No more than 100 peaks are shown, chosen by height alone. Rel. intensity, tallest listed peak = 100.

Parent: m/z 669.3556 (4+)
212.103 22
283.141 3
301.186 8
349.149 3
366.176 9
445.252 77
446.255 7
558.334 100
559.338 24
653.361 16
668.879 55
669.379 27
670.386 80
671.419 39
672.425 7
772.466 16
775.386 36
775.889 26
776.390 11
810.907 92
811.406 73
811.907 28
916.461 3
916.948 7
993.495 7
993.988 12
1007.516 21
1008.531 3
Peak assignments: 212.103 [internal PN], 283.141 [internal APN], 445.252 [y4], 446.255 [y4 isotope], 558.334 [y5], 559.338 [y5 isotope], 671.419 [y6], 672.425 [y6 isotope], 772.466 [y7], 775.386 [b14^2], 775.889 [b14^2 isotope], 776.390 [b14^2 2nd isotope], 810.907 [b15^2], 811.406 [b15^2 isotope], 811.907 [b15^2 2nd isotope], 916.461 [b17^2], 993.495 [b19-H2O^2], 993.988 [b19-NH3^2], 1007.516 [b9]
Best candidate: LGDLRVESHPTSWAAPNATLIGNVR
Confidence in the match: 0.90
Alternatives: n/a
Modifications: none
Calculated monoisotopic mass: 2673.3987 Da
Precursor mass error: -2.0 ppm
Matched intensity: 74%
Source protein: Gamma carbonic anhydrase family protein (PP_1454, Q88MW4)

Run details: Organism: Pseudomonas putida KT2440. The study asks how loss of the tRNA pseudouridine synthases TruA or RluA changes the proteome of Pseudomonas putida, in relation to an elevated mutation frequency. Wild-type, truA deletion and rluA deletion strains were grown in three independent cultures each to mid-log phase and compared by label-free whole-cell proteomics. Recorded for this sample: strain: PaW85 (KT2440 isogenic); material: whole cells; genotype: rluA deletion; medium: M9 glucose + casamino acids; time: mid-log phase. Peptides were produced with trypsin as the protease. Measured on LTQ Orbitrap XL.